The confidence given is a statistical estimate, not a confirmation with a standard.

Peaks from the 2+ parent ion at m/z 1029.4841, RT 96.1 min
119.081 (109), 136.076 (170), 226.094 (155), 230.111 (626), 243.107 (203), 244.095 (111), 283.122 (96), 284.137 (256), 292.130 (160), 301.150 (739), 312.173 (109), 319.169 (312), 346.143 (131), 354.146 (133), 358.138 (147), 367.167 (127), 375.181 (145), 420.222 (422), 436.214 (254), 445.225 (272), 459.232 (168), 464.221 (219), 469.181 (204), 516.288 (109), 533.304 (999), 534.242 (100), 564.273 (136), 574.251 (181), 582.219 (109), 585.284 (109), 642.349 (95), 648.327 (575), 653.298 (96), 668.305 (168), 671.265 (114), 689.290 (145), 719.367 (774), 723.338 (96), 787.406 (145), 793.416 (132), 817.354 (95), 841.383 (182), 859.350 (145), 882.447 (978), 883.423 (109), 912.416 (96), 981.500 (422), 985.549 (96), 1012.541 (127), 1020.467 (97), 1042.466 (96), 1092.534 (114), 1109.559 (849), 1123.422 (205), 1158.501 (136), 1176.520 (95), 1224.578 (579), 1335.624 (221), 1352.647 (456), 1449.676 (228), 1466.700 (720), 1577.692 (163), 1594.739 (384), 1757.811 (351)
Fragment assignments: 136.076 is imm. Y; 230.111 is b2; 243.107 is QN internal; 292.130 is YQ internal; 301.150 is b3; 319.169 is y3; 358.138 is NQD internal; 420.222 is y4; 464.221 is b4; 516.288 is y5-NH3; 533.304 is y5; 574.251 is b5-H2O; 648.327 is y6; 668.305 is y12-NH3++; 689.290 is b6-NH3; 719.367 is y7; 817.354 is b7-NH3; 882.447 is y8; 981.500 is y9; 1020.467 is prec-H2O++; 1092.534 is y10-NH3; 1109.559 is y10; 1158.501 is b10-H2O; 1176.520 is b10; 1224.578 is y11; 1335.624 is y12-NH3; 1352.647 is y12; 1449.676 is y13-NH3; 1466.700 is y13; 1577.692 is y14-NH3; 1594.739 is y14; 1757.811 is y15
Ranking:
1. TQAYQNQDQVYADLTSGR, probability 99%
Modifications: none | Chemical formula: C86H132N26O33 | Mass error: +4.2 ppm | Share of listed intensity explained: 73% | Cleavages seen: 14 of 17 | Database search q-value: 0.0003 | Measured neutral mass: 2056.954 Da | Order not fixed by the main ion series: T1-Q2, S16-R18

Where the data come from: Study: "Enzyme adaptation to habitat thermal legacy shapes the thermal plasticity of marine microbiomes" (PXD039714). Native proteomes of marine sediment microbial communities from sites along a latitudinal temperature gradient were analysed by shotgun proteomics. The study asks whether enzyme thermal adaptation to habitat temperature (mean annual temperature and variability) explains microbiome thermal plasticity. Recorded for this sample: organism: marine sediment microbial community; material: marine sediment proteome. Proteins were subjected to digestion with trypsin. Note that the instrument was TripleTOF 5600.